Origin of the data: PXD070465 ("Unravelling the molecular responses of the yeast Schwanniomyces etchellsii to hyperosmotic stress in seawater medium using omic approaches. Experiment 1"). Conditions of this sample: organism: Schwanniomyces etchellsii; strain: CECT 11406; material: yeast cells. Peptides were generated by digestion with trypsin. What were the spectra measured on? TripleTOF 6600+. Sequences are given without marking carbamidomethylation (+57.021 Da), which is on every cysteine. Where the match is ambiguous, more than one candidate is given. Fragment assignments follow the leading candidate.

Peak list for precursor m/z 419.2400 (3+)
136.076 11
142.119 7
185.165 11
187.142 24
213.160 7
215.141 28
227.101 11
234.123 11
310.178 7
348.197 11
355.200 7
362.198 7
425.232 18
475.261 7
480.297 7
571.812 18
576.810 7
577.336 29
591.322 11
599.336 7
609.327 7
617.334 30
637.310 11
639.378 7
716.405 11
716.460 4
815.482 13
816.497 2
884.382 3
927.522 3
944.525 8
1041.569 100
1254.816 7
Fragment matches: 617.33 y5 | 716.41 y6 | 815.48 y7 | 944.53 y8 | 1041.57 y9 | 571.81 y10++ | 215.14 b2 | 639.38 b6 | 187.14 a2 | 227.10 internal PE | 136.08 immonium Y
Potential peptides: {"LTPEVVYVAHK": 0.99}
Precursor error: +0.8 ppm | Intensity explained: 57% | Bonds covered: 6 of 10 | Order taken from the database: Y7-K11